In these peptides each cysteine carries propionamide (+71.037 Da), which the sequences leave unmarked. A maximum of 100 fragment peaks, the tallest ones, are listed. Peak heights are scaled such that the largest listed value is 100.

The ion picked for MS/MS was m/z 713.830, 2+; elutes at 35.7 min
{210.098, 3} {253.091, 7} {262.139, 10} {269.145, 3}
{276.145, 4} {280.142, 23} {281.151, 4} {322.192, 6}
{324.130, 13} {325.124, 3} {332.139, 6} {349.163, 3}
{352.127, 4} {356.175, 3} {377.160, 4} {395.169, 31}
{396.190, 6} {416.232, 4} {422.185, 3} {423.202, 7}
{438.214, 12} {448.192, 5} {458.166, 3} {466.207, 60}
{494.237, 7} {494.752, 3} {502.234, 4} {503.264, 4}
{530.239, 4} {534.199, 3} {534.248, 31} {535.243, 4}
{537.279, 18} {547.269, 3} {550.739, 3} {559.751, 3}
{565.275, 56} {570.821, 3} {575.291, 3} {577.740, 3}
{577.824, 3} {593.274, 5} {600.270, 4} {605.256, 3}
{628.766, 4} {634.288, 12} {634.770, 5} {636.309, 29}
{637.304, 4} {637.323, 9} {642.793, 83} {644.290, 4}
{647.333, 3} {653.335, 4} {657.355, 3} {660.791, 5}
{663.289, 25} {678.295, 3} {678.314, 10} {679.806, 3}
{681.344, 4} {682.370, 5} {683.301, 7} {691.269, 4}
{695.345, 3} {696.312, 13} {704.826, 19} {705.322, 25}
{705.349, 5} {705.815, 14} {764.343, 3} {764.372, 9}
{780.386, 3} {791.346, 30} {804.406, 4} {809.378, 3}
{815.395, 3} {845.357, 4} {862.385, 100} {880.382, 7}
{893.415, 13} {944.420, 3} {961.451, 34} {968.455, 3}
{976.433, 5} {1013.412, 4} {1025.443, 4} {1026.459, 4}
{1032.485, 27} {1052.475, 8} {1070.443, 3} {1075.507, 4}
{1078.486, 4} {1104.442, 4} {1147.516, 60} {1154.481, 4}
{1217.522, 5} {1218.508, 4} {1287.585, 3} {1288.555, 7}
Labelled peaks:
349.163 y2
534.248 y4
663.289 y5
791.346 y6
862.385 y7
961.451 y8
1032.485 y9
1147.516 y10
642.793 y11(2+)
678.314 y12(2+)
280.142 b3
395.169 b4
466.207 b5
565.275 b6
636.309 b7
764.372 b8
893.415 b9
1078.486 b11
332.139 y2-17
845.357 y7-17
944.420 y8-17
634.288 y11-17(2+)
377.160 b4-18
448.192 b5-18
547.269 b6-18
438.214 a5
537.279 a6
704.826 parent-18(2+)
705.322 parent-17(2+)
324.130 int(AHD)
423.202 int(HDAV)
Top hit: AAHDAVAQEGQCR
Posterior probability: 99%
Molecular formula: C56H91N21O21S; Calculated monoisotopic mass: 1425.6419 Da; Share of listed intensity explained: 71%; Bond coverage: 10 of 12; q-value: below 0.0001; Organism: Homo sapiens; Precursor neutral mass: 1425.645 Da; Cleavage: one end was not made by the enzyme

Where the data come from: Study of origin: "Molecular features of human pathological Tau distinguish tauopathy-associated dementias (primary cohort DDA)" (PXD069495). The specimen is from Homo sapiens. Cortex homogenised, sarkosyl-insoluble fraction isolated by ultracentrifugation, FASP trypsin digestion with acrylamide alkylation, C18 desalting; nanoElute C18 90 min gradient on timsTOF Pro in DDA-PASEF mode. The sample: material: cerebral cortex; clinical group: chronic traumatic encephalopathy; extract: sarkosyl-insoluble fraction. The proteins had been digested by trypsin. MS instrument: timsTOF Pro.